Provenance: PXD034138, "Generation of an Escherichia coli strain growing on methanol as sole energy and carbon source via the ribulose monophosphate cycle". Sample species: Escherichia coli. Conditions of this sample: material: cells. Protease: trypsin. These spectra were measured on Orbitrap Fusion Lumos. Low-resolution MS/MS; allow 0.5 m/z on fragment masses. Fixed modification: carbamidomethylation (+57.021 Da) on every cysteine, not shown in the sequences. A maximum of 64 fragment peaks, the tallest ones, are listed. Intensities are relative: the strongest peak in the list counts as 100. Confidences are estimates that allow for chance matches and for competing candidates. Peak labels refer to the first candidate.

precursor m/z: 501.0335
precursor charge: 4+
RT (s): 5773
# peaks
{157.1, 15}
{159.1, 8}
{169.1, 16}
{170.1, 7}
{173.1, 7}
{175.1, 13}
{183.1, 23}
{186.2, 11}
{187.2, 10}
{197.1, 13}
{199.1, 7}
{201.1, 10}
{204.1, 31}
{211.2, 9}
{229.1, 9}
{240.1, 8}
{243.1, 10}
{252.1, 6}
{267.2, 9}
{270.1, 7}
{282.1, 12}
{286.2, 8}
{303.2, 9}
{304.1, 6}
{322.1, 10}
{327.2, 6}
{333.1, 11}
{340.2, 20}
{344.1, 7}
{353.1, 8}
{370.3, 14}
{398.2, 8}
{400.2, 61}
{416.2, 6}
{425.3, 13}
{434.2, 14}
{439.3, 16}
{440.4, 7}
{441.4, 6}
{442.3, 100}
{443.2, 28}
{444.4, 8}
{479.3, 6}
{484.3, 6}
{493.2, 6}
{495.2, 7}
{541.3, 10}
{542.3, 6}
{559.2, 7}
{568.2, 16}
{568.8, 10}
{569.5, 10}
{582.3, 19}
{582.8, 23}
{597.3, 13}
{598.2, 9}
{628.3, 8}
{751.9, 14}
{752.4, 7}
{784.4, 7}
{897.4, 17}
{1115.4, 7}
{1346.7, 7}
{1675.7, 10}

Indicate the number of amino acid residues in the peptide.
18 amino acid residues.

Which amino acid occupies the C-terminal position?
Lysine, written K.

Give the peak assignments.
a2 or y2-H2O 186.2; b2-NH3 197.1; y2 204.1; y3-NH3 286.2; y3 303.2; b3 327.2; y4 400.2; b4-NH3 425.3; b4 442.3; b4 isotope 443.2; y9-H2O²⁺ 479.3; b5 541.3; y15³⁺ 559.2; b10²⁺ 582.8; y6 628.3; b13²⁺ 751.9; b7 784.4; b8 897.4

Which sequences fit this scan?
1. RGLDVKDLEHPIEVPVGK | 99%

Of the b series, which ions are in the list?
b3, b4, b5, b7, b8, b10 and b13.

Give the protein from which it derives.
ATP synthase subunit beta (atpD, P0ABB6), residues 65 to 82.